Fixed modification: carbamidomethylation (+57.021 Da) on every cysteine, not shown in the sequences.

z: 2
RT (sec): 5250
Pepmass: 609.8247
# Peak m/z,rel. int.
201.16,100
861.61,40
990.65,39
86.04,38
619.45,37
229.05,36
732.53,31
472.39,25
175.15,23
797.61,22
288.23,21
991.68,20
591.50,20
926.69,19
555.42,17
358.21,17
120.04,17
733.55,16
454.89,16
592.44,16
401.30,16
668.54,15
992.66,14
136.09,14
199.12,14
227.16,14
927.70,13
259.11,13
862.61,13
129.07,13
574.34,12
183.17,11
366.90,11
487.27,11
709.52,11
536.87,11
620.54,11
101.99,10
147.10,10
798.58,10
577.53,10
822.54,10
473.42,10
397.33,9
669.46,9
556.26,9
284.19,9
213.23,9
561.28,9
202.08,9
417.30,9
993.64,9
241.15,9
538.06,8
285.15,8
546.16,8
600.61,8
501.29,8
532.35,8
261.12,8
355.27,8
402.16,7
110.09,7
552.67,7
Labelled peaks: 175.15 -> y1 +R, 288.23 -> y2 +I, 401.30 -> y3 +L, 472.39 -> y4 +A, 619.45 -> y5 +M(ox), 732.53 -> y6 +L, 366.90 -> y6++, 861.61 -> y7 +E, 990.65 -> y8 +E, 552.67 -> y9++ +L, 229.05 -> b2 +DL, 358.21 -> b3 +E, 487.27 -> b4 +E, 201.16 -> a2, 86.04 -> imm. L/I, 473.42 -> y4 iso1, 620.54 -> y5 iso1, 733.55 -> y6 iso1, 862.61 -> y7 iso1, 991.68 -> y8 iso1
Suggested sequence: DLEELM(ox)ALIR (very high, 99%)
Modifications: oxidation on M6 | Molecular formula: C52H91N13O18S | Calculated mass: 1217.6326 Da | Share of listed intensity explained: 51% | Backbone bonds with an ion: 9 of 9 | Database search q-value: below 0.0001 | Order not fixed by the main ion series: none

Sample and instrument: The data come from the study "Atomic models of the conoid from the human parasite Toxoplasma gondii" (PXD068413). This one is from Toxoplasma gondii. The peptides come from proteins digested with trypsin. For these measurements the instrument was Orbitrap Eclipse. The fragment scans are low resolution (about ±0.5 m/z).